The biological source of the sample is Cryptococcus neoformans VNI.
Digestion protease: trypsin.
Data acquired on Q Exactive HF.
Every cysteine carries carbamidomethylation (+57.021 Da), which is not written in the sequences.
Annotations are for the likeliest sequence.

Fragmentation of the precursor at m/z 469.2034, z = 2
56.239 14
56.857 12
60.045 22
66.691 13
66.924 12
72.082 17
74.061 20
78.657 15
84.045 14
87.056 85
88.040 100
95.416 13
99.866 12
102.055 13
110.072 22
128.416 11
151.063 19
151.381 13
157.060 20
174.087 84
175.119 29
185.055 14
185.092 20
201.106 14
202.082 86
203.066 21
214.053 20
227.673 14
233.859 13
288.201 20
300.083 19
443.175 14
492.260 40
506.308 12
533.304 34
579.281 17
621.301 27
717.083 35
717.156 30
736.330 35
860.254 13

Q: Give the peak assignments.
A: 175.119 y1 +R, 288.201 y2 +I, 492.260 y4 +GM(+15.99), 621.301 y5 +E, 736.330 y6 +D, 202.082 b2 +NS, 185.055 b2-NH3, 300.083 b3-NH3, 87.056 a1, 174.087 a2, 203.066 int SD, 60.045 imm(S), 84.045 imm(E-H2O), 88.040 imm(D), 102.055 imm(E)

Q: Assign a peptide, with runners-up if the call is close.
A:
1. NSDEGM(+15.99)IR: 90%

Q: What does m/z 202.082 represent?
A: The peak at m/z 202.082 comes from b2, that is, the first 2 residues (NS), charge 1+.

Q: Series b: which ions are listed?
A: b2.

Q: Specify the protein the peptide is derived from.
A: Glucose-methanol-choline oxidoreductase (CNAG_05258, J9VS38), residues 499 to 506.

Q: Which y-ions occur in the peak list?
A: y1, y2, y4, y5 and y6.